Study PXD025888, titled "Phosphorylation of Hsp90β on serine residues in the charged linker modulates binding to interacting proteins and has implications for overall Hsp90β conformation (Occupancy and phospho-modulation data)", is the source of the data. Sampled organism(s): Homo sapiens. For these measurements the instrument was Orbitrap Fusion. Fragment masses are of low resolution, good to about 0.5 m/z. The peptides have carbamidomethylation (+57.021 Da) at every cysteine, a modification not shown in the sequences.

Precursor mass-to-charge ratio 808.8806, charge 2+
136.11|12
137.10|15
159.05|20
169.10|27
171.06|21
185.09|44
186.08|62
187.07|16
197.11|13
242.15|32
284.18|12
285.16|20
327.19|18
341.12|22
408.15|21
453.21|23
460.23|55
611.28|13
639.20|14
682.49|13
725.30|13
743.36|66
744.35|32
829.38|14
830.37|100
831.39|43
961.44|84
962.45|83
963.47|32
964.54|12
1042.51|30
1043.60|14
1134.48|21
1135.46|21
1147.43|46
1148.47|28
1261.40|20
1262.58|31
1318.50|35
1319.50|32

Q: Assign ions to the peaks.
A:
- 830.37: y(7)
- 961.44: y(8)
- 743.36: y(6)
- 186.08: b(2)
- 460.23: y(3)
- 1147.43: y(9)
- 185.09: y(1)
- 831.39: y(7) M+1
- 1318.50: y(11)
- 1319.50: y(11) M+1
- 744.35: y(6) M+1
- 1042.51: b(10)
- 1148.47: y(9) M+1
- 169.10: b(2)-NH3
- 453.21: b(5)-NH3
- 1261.40: y(10)
- 159.05: imm W
- 1043.60: b(10) M+1
- 639.20: b(6)-NH3
- 725.30: y(6)-H2O

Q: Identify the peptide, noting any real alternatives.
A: GQLGNWMSPADFQR(+10.01)
Conf.: high

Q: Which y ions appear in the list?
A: y1, y3, y6, y7, y8, y9, y10 and y11.